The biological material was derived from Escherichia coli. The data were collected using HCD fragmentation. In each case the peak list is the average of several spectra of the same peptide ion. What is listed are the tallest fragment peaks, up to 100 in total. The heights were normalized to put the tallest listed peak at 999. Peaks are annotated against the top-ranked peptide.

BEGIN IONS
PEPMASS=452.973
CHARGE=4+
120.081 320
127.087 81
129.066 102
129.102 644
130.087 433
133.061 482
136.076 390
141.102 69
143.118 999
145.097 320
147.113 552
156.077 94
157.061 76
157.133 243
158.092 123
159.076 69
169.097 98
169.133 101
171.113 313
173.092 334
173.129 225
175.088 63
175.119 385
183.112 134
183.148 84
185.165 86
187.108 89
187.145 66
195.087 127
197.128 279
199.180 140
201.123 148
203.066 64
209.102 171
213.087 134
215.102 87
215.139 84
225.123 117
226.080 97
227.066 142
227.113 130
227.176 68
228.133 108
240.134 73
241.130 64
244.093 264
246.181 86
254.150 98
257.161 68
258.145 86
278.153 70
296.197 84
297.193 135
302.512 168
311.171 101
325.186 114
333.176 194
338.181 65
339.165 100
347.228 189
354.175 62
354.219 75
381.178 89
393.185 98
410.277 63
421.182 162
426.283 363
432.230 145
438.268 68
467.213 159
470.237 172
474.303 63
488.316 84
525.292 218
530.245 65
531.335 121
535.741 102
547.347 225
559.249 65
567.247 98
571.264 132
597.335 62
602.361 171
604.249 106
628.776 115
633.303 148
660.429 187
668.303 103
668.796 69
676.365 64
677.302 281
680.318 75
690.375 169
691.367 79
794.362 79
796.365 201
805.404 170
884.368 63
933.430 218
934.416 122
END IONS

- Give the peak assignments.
  129.102 (y1-H2O) | 130.087 (y1-NH3) | 136.076 (immonium Y) | 143.118 (a2) | 147.113 (y1) | 171.113 (b2) | 227.113 (y4-NH3^2) | 254.150 (b3-H2O) | 258.145 (y2-H2O) | 325.186 (b4-H2O) | 333.176 (y3) | 381.178 (y9^3) | 421.182 (int. PDAH) | 438.268 (b5-H2O) | 467.213 (y7^2) | 470.237 (y4) | 535.741 (y8^2) | 571.264 (y9^2) | 628.776 (y10^2) | 633.303 (y5) | 668.303 (y11-H2O^2) | 668.796 (y11-NH3^2) | 677.302 (y11^2) | 796.365 (y6) | 933.430 (y7)

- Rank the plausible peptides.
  {"GLTAIPDAHHYYHGEK": 0.99}

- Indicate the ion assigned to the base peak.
  At m/z 143.118 the ion is a2, which denotes the first 2 residues (GL), charge 1+, minus CO.

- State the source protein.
  Glycerol dehydrogenase (gldA, P0A9S5), residues 259 to 274.